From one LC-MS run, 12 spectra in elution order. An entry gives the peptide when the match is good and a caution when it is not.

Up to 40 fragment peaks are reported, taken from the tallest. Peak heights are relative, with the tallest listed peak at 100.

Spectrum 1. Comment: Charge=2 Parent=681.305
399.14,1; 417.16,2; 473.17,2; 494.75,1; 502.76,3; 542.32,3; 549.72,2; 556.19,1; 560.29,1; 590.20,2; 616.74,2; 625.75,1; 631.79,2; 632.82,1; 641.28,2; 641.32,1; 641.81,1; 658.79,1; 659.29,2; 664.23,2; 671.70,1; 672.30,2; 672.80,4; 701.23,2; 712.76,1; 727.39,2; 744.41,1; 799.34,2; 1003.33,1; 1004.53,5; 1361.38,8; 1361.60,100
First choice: Y[Phospho]NPYTTRPNR (0.90)
Annotated peaks:
m/z 542.32: y4
m/z 744.41: y6 +TT
m/z 1004.53: y8 +PY
m/z 502.76: y8 2+
m/z 727.39: y6-NH3
m/z 701.23: b5-H2O
m/z 672.30: p-H2O 2+
m/z 672.80: p-NH3 2+
m/z 1361.60: p

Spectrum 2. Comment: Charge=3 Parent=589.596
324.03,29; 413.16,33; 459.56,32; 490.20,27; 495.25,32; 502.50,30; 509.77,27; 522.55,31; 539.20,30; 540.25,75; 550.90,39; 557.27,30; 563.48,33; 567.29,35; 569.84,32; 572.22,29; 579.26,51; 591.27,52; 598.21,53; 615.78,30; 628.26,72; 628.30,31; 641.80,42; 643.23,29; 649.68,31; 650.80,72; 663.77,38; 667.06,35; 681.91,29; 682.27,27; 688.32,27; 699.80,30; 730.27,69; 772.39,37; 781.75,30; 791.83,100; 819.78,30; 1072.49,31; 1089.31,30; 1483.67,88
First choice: ALGQAASDNS[Phospho]GPEDAKR (0.55); alternatively ALGQAAS[Phospho]DNSGPEDAKR (0.35)
Annotated peaks (top candidate):
m/z 772.39: y7
m/z 628.26: y11 2+
m/z 663.77: y12 2+ +A
m/z 791.83: y15 2+ +GQA
m/z 579.26: y11-H3PO4 2+
m/z 495.25: b6-NH3

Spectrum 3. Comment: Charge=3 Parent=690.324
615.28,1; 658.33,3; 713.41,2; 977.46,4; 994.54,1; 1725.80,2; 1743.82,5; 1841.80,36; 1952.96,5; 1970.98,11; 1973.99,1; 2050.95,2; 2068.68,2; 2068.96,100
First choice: VKPVGAAGGSST[Phospho]PS[Phospho]PRPSTR (0.25); alternatively VKPVGAAGGS[Phospho]STPS[Phospho]PRPSTR (0.15); alternatively VKPVGAAGGSS[Phospho]TPS[Phospho]PRPSTR (0.15)
Annotated peaks (top candidate):
m/z 713.41: y6
m/z 977.46: y8 +PS[Phospho]
m/z 1841.80: y18
m/z 1743.82: y18-H3PO4
m/z 994.54: b12-H3PO4
m/z 2068.96: p

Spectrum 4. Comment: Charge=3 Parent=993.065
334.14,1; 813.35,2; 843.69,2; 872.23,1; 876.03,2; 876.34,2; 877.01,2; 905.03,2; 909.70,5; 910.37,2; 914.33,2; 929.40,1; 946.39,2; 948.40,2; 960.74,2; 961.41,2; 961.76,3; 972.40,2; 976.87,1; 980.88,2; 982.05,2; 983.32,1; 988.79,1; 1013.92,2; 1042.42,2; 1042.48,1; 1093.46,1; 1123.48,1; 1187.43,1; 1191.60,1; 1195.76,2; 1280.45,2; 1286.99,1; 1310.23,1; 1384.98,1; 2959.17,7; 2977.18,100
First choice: unidentified

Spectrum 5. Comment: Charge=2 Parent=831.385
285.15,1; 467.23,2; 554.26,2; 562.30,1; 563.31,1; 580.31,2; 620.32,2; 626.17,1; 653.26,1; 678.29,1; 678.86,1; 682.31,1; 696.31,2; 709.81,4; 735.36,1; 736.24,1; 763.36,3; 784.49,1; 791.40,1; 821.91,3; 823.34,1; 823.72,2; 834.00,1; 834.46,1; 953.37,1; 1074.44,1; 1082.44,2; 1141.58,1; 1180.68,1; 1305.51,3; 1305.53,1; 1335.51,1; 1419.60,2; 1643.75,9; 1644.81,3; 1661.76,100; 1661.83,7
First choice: HLDTLTEHY[Phospho]DIPK (0.85); alternatively HLDTLT[Phospho]EHYDIPK (0.05)
Annotated peaks (top candidate):
m/z 1082.44: y8
m/z 467.23: b4
m/z 580.31: b5 +L
m/z 1305.51: b10
m/z 653.26: b10 2+
m/z 709.81: b11 2+ +I
m/z 562.30: b5-H2O

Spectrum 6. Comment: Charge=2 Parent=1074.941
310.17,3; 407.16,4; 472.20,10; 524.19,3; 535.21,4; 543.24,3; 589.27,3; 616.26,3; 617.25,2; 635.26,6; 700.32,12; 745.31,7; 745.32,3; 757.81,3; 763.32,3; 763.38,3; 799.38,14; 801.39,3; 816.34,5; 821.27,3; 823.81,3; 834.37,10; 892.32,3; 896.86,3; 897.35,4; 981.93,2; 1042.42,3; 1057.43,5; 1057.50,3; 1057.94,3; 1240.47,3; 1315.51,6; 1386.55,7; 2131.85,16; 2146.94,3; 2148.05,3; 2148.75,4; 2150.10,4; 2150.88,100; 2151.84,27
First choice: EGGIDYQAGDTY[Phospho]VSTSDYK (0.95)
Annotated peaks:
m/z 310.17: y2 +YK
m/z 700.32: y6
m/z 799.38: y7 +V
m/z 1042.42: y8 +Y[Phospho]
m/z 1315.51: y11 +GDT
m/z 1386.55: y12 +A
m/z 757.81: y13 2+ +Q
m/z 896.86: y15 2+ +DY
m/z 472.20: b5
m/z 635.26: b6 +Y
m/z 763.32: b7 +Q
m/z 834.37: b8 +A
m/z 1240.47: y10-H2O
m/z 617.25: b6-H2O
m/z 745.32: b7-H2O

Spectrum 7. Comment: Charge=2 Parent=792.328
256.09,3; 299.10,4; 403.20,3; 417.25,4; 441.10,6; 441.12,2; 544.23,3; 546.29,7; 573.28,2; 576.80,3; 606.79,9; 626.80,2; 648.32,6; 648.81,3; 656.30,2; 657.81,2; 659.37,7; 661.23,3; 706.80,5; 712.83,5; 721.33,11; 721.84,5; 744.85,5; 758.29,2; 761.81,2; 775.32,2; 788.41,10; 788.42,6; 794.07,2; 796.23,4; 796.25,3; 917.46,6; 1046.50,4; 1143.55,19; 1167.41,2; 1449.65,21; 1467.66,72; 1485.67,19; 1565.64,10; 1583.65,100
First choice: DGTS[Phospho]PEEEIEIER (0.95)
Annotated peaks:
m/z 417.25: y3 +IER
m/z 546.29: y4 +E
m/z 659.37: y5 +I
m/z 788.42: y6 +E
m/z 917.46: y7 +E
m/z 1046.50: y8 +E
m/z 1143.55: y9 +P
m/z 441.10: b4
m/z 796.23: b7 +PEE
m/z 1167.41: b10 +EIE
m/z 606.79: y10-H3PO4 2+
m/z 256.09: b3-H2O
m/z 1583.65: p

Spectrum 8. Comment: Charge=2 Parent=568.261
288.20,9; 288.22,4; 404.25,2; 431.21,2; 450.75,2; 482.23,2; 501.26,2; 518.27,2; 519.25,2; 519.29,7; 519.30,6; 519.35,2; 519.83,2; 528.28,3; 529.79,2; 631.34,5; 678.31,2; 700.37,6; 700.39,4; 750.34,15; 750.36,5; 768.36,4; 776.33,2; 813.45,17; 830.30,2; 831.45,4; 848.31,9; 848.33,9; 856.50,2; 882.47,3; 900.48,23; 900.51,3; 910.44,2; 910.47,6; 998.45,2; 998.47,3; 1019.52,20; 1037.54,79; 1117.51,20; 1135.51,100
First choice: HSLS[Phospho]LDDIR (0.75); alternatively HS[Phospho]LSLDDIR (0.20)
Annotated peaks (top candidate):
m/z 288.20: y2 +IR
m/z 631.34: y5 +LDD
m/z 998.45: y8 +SLS[Phospho]
m/z 848.31: b7
m/z 700.37: y6-H3PO4
m/z 813.45: y7-H3PO4
m/z 900.48: y8-H3PO4
m/z 450.75: y8-H3PO4 2+
m/z 750.34: b7-H3PO4
m/z 830.30: b7-H2O
m/z 1135.51: p

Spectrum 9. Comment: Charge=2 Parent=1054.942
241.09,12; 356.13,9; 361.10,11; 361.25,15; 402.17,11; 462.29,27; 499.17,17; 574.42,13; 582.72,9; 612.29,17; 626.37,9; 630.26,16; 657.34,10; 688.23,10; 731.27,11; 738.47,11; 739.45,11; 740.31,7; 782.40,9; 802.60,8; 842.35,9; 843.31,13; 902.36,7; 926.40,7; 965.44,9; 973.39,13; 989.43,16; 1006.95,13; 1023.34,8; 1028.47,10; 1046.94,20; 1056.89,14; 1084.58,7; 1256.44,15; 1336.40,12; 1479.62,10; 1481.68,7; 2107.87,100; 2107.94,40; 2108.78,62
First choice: EEEELNDSSEELY[Phospho]TTIK (0.30); alternatively EEEELNDS[Phospho]SEELYTTIK (0.15); alternatively EEEELNDSS[Phospho]EELYTTIK (0.15)
Annotated peaks (top candidate):
m/z 361.25: y3 +TIK
m/z 462.29: y4 +T
m/z 1479.62: y12
m/z 740.31: y12 2+
m/z 630.26: b5
m/z 241.09: b2-H2O
m/z 499.17: b4-H2O

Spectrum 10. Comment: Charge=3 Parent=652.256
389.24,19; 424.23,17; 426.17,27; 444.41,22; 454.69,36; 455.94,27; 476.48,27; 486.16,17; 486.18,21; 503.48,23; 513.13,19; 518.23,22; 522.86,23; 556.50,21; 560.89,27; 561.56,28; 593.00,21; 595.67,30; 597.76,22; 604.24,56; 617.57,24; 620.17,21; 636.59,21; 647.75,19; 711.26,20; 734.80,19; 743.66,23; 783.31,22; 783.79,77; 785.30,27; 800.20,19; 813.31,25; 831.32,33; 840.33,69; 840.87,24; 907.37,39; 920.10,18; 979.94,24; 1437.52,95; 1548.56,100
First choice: SGMIEY[Phospho]WTGPPHEY[Phospho]K (0.90)
Annotated peaks:
m/z 907.37: y7
m/z 597.76: y9 2+ +WT
m/z 1437.52: y10 +Y[Phospho]
m/z 783.79: y11 2+ +E
m/z 840.33: y12 2+ +I
m/z 604.24: y13 3+ +M
m/z 518.23: b5
m/z 783.31: b13 2+
m/z 1548.56: y11-H2O
m/z 831.32: y12-H2O 2+
m/z 486.16: internal IEY[Phospho]

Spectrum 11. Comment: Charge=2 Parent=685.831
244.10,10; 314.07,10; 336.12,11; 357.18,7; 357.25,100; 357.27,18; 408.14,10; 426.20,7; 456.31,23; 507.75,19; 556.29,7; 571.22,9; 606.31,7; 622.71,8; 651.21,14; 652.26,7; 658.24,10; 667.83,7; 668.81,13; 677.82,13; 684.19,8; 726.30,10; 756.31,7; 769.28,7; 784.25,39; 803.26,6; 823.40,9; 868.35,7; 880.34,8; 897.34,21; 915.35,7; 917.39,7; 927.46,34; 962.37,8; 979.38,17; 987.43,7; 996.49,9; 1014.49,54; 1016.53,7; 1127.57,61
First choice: ENLSY[Phospho]DLVPLK (0.99)
Annotated peaks:
m/z 357.25: y3 +PLK
m/z 456.31: y4 +V
m/z 927.46: y7 +Y[Phospho]DL
m/z 1014.49: y8 +S
m/z 507.75: y8 2+
m/z 1127.57: y9 +L
m/z 244.10: b2 +EN
m/z 357.18: b3 +L
m/z 915.35: b7
m/z 996.49: y8-H2O
m/z 426.20: b4-H2O
m/z 784.25: b6-H2O
m/z 897.34: b7-H2O
m/z 571.22: internal Y[Phospho]DLV

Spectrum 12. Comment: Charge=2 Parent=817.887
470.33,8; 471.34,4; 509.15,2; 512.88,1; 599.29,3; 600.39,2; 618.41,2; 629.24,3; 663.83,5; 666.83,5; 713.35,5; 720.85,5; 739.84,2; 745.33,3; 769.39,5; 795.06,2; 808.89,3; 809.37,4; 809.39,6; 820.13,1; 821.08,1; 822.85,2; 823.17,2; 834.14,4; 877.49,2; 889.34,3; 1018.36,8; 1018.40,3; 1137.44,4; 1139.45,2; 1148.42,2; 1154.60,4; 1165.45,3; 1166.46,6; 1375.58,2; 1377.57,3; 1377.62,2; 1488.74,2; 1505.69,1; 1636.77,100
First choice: RTY[Phospho]EQMEFPLLK (0.99)
Annotated peaks:
m/z 470.33: y4
m/z 877.49: y7 +MEF
m/z 1377.62: y10 +Y[Phospho]EQ
m/z 739.84: y11 2+ +T
m/z 889.34: b6
m/z 1018.36: b7 +E
m/z 1165.45: b8 +F
m/z 1375.58: b10 +PL
m/z 1148.42: b8-NH3
m/z 808.89: p-H2O 2+
m/z 809.37: p-NH3 2+
m/z 809.39: p-H2O 2+ M+1

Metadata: The specimen is from Homo sapiens. Recorded for this sample: strain: HEK293T; material: cell lysate; extract: TiO2 phosphopeptide enrichment. Protein digestion was performed with trypsin.